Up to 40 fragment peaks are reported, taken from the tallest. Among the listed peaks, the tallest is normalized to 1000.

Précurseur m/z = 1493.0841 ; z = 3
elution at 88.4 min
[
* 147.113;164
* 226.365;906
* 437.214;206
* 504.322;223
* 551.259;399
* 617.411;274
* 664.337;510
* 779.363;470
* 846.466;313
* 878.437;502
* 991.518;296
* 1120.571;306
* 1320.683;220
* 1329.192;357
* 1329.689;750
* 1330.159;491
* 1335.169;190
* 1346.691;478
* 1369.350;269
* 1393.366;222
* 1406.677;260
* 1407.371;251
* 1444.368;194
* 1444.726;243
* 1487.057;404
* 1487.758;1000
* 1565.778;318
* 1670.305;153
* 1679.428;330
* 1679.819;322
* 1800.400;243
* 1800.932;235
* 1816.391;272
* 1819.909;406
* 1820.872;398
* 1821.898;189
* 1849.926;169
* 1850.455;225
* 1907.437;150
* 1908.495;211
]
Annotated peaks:
y1 +K 147.113
y4 +MLI 504.322
y5 +I 617.411
y7 +ND 846.466
y12 1346.691
y16 1820.872
y24^2+ 1335.169
y32^2+ 1800.400
y33^2+ +V 1849.926
y34^2+ +D 1907.437
y37^3+ +HNI 1393.366
b4 437.214
b5 +N 551.259
b6 +I 664.337
b7 +D 779.363
b8 +V 878.437
b9 +L 991.518
b10 +E 1120.571
b24^2+ 1329.192
b33^2+ 1816.391
y12-NH3 1329.689
y13-NH3 1444.726
y30-H2O^2+ 1670.305
b24-NH3^2+ 1320.683
p-H2O^3+ 1487.057
ID: LGEHNIDVLEGNEQFINAAKIITHPN[Deamidated]FN[Deamidated]GNTLDNDIMLIK (medium); or LGEHNIDVLEGNEQFIN[Deamidated]AAKIITHPNFN[Deamidated]GNTLDNDIMLIK (very low)
Precursor neutral mass: 4476.230 Da

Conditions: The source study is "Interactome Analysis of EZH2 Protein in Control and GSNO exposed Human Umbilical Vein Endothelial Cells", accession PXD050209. Material from Homo sapiens was analysed. Experimental condition: strain: HUVEC; material: endothelial cell lysate; extract: EZH2 immunoprecipitate. The protease used was trypsin. The fragmentation method was HCD, and the measurements were made on Orbitrap Exploris 240.